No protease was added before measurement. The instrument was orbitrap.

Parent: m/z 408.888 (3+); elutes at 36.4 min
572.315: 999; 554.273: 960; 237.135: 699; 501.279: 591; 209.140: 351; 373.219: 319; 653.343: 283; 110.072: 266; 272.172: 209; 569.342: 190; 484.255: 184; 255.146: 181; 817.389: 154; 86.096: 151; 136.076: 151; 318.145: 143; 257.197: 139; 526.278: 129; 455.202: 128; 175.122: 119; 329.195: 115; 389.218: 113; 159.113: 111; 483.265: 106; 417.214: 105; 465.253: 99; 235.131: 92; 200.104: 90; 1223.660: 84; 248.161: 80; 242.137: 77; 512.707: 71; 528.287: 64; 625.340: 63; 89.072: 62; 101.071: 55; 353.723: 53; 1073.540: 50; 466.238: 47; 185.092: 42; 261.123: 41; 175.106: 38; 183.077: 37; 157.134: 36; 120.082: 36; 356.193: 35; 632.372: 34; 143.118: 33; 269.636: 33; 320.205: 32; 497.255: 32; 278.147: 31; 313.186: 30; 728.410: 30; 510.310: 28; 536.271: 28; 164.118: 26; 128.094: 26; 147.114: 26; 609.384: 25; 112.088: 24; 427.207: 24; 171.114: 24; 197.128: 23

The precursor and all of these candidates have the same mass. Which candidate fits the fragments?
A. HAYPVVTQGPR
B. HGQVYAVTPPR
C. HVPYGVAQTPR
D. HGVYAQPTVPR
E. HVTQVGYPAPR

HVPYGVAQTPR, candidate C. Number of matched b and y ions: 3 for A, 3 for B, 10 for C, 3 for D and 4 for E.

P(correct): 0.99
Explained peaks: [(101.07, "immonium Q"), (110.07, "immonium H"), (112.09, "immonium R-NH3"), (136.08, "immonium Y"), (143.12, "internal-VA-CO"), (171.11, "internal-VA"), (175.12, "y1"), (197.13, "internal-VP"), (200.10, "internal-AQ"), (209.14, "a2"), (237.14, "b2"), (242.14, "y4-H2O 2+"), (255.15, "y2-NH3"), (261.12, "internal-PY"), (272.17, "y2"), (278.15, "y5-NH3 2+"), (318.15, "internal-PYG"), (356.19, "y3-NH3"), (373.22, "y3"), (417.21, "internal-VPYG"), (483.27, "y4-H2O"), (484.26, "y4-NH3"), (497.26, "b4"), (501.28, "y4"), (526.28, "a5"), (554.27, "b5"), (572.32, "y5"), (653.34, "b6"), (728.41, "y7")]